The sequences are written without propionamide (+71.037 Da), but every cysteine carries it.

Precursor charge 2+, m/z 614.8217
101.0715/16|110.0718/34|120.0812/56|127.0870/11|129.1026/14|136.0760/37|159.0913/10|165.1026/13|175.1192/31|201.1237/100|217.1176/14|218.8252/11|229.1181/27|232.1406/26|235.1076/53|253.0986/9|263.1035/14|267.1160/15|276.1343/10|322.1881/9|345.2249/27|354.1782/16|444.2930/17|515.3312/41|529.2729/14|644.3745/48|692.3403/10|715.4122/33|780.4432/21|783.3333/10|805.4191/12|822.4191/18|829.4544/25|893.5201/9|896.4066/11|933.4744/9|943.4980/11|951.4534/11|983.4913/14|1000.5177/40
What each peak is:
- y_1 +R, 175.1192
- y_2 +G, 232.1406
- y_3 +I, 345.2249
- y_4 +V, 444.2930
- y_5 +A, 515.3312
- y_6 +E, 644.3745
- y_7 +A, 715.4122
- y_8 +N, 829.4544
- y_9 +N, 943.4980
- y_10 +G, 1000.5177
- b_2 +DL, 229.1181
- y_10-NH3, 983.4913
- a_2, 201.1237
Top hit: DLGNNAEAVIGR
Conf.: 99%
Modifications: none | Calculated monoisotopic mass: 1227.6208 Da | Explained intensity: 49% | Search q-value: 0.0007 | Measured neutral mass: 1227.629 Da | Termini: one end was not made by the enzyme

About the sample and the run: Cleavage enzyme: trypsin. Analysis was carried out on Q Exactive.